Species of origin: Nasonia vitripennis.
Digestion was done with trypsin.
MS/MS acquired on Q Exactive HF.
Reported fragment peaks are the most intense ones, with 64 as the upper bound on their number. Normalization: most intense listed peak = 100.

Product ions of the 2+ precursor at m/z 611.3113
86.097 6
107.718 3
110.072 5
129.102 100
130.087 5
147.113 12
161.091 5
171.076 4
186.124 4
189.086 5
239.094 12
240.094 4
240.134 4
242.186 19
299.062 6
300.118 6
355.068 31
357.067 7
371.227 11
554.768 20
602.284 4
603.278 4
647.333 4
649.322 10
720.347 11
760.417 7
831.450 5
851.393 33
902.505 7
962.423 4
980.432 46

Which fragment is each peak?
  86.097 L/I immonium
  129.102 y1-H2O+
  130.087 y1-NH3+
  147.113 y1+
  161.091 ST-CO internal
  171.076 ST-H2O internal
  189.086 ST internal
  242.186 b2+
  371.227 b3+
  554.768 y10++
  649.322 y6+
  720.347 y7+
  851.393 y8+
  962.423 y9-H2O+
  980.432 y9+

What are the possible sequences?
1. LKEMAANSTEK: 0.99

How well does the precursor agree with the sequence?
The theoretical value, m/z 611.3108, yields a relative error of +0.8 ppm.